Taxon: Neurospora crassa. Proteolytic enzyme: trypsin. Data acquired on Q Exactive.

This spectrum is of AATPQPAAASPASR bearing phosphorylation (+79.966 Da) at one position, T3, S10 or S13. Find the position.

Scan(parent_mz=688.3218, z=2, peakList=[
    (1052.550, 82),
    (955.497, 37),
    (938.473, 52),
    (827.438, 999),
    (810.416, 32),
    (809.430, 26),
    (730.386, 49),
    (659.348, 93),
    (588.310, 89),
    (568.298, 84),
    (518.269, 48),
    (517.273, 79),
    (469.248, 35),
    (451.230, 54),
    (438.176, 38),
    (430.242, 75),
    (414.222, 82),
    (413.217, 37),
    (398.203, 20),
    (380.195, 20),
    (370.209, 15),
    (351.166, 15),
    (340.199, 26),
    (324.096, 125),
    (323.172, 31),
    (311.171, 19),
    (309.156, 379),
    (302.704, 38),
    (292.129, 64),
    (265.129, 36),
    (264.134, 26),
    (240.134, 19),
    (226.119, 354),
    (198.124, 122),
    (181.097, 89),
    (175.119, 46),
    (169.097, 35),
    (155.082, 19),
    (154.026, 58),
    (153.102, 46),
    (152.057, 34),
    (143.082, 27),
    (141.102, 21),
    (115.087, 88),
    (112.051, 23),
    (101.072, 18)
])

The modification is on T3: AAT(+79.97)PQPAAASPASR. T3, not S10, is consistent with b3 at 324.096, y7 at 659.348 and y9 at 827.438. Placement on T3 fits b3 at 324.096, y7 at 659.348 and y9 at 827.438; placement on S13 does not.

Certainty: high
Annotation: immonium Q = 101.072, a2 = 115.087, int PA-CO = 141.102, b2 = 143.082, int PA = 169.097, y1 = 175.119, b3-H3PO4 = 226.119, int PAA = 240.134, int PAAA = 311.171, b4-H3PO4 = 323.172, b3 = 324.096, int PAAAS = 398.203, y4-NH3 = 413.217, y9^2 = 414.222, y4 = 430.242, b5-H3PO4 = 451.230, y10-H2O^2 = 469.248, y5 = 517.273, y11-NH3^2 = 518.269, y12-H3PO4^2 = 568.298, y6 = 588.310, y7 = 659.348, y8 = 730.386, y9-H2O = 809.430, y9-NH3 = 810.416, y9 = 827.438, y10-NH3 = 938.473, y10 = 955.497, y11 = 1052.550